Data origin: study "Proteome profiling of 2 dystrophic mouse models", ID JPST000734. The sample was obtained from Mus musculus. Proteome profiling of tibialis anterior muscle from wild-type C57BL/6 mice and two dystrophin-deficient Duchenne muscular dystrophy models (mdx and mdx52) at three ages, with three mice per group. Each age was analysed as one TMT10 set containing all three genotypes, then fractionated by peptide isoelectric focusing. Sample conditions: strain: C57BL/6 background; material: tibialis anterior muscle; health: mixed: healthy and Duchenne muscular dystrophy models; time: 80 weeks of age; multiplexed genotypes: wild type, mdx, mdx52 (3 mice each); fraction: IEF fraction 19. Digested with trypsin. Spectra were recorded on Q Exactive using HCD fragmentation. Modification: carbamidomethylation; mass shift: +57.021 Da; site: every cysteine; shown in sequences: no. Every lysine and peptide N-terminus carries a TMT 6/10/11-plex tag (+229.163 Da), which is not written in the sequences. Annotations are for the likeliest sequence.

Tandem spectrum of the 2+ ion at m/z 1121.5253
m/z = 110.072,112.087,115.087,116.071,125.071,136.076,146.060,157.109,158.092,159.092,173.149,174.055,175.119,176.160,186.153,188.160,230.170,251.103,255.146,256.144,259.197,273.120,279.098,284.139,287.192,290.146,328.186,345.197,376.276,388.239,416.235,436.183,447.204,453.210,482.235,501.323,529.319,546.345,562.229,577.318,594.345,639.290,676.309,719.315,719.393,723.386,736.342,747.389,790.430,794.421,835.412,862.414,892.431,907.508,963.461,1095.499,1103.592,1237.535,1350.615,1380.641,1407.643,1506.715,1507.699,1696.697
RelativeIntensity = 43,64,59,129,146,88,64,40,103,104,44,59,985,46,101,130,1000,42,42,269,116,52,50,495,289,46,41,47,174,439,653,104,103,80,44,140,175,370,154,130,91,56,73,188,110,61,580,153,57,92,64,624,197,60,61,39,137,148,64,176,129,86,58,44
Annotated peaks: imm R-17 (112.087); imm Y (136.076); y1-18 (157.109); y1-17 (158.092); imm W (159.092); y1 (175.119); whole tag (230.170); int(YD-28) (251.103); int(PW-28) (256.144); a1 (259.197); y2-17 (273.120); int(YD) (279.098); int(PW) (284.139); b1 (287.192); y2 (290.146); a2 (388.239); b2 (416.235); y3-17 (436.183); int(PWY) (447.204); y3 (453.210); a3 (501.323); b3 (529.319); int(PWYD) (562.229); y4 (639.290); y5-17 (719.315); a4 (719.393); y5 (736.342); b4 (747.389); y6 (835.412); b5 (862.414); y7 (892.431); b6 (963.461); b8 (1237.535); b9 (1350.615); y11 (1380.641); b10 (1407.643); b11 (1506.715); y13-17 (1696.697)
Best candidate: GELW(+31.99)DTCNIGVPWYDR, probability 0.90
Backbone bonds with an ion: 14 of 15
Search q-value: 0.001
Protein match: Glycogen [starch] synthase, muscle (Gys1, Q9Z1E4)
Residues: 131-146
Protein's organism: Mus musculus
Neutral mass: 2241.036 Da
Order not fixed by the main ion series: C7-N8